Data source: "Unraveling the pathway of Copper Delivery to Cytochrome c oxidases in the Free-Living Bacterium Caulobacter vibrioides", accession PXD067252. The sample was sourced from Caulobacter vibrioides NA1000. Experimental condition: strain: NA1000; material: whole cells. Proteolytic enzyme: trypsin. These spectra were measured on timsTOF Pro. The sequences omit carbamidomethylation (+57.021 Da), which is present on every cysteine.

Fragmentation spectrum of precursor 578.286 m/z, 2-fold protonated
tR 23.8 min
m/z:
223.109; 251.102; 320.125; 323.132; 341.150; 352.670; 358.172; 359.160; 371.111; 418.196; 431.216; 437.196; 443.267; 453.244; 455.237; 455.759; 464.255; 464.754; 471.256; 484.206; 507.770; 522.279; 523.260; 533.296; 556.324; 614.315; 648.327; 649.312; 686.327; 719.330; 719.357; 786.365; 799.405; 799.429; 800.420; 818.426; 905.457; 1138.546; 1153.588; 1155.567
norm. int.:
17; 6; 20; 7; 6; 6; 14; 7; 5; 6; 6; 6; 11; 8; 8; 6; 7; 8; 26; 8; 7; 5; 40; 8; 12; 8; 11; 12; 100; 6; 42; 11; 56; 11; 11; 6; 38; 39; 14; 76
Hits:
- SYSVAN[+0.9840]DLSAK | 90%
PTMs: deamidation on N6 | Molecular formula: C49H78N12O20 | Theoretical neutral mass: 1154.5455 Da | Explained intensity: 23% | Cleavages seen: 5 of 10 | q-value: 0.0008 | From protein: TonB-dependent receptor (CCNA_00858, A0A0H3C6P3) | Location: 71-81 | Organism: Caulobacter vibrioides | Measured neutral mass: 1154.557 Da | Order not shown by the fragments: S1-Y2, D7-K11
Ions assigned: 223.109 a2; 251.102 b2; 320.125 b3-H2O; 437.196 b4; 533.296 y5; 648.327 y6; 719.357 y7; 800.420 y8-H2O; 818.426 y8; 905.457 y9